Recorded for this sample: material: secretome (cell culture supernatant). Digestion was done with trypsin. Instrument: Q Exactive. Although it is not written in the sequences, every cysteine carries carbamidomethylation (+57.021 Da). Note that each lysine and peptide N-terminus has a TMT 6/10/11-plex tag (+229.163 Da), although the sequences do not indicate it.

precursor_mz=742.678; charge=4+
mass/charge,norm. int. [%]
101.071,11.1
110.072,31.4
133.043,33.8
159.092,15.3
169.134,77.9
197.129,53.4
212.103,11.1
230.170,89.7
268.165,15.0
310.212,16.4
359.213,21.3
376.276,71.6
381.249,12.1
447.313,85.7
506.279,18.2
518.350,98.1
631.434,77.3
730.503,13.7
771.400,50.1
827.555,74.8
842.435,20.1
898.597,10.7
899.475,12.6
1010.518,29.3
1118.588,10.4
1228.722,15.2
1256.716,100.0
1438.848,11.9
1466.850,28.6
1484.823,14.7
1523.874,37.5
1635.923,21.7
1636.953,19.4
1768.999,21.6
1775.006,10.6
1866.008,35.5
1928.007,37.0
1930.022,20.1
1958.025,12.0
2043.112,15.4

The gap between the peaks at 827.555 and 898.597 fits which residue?
Difference 71.042, in line with alanine (A) (residue mass 71.037).

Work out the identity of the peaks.
| m/z | ion |
|---|---|
| 101.071 | imm. Q |
| 110.072 | imm. H |
| 133.043 | imm. C(cam) |
| 169.134 | int PV-28 |
| 197.129 | int PV |
| 230.170 | tag ion |
| 268.165 | int PIG |
| 310.212 | int PVL |
| 359.213 | b1 |
| 376.276 | y1 |
| 381.249 | int PIGL |
| 447.313 | y2 |
| 506.279 | b2 |
| 518.350 | y3 |
| 631.434 | y4 |
| 730.503 | y5 |
| 771.400 | b4 |
| 827.555 | y6 |
| 842.435 | b5 |
| 898.597 | y7 |
| 1228.722 | a7 |
| 1256.716 | b7 |
| 1438.848 | a9 |
| 1466.850 | b9 |
| 1484.823 | y12-17 |
| 1523.874 | b10 |
| 1636.953 | b11 |

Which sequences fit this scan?
EFHQAGKPIGLCCIAPVLAAK
Confidence in the match: 99%

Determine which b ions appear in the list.
b1, b2, b4, b5, b7, b9, b10 and b11.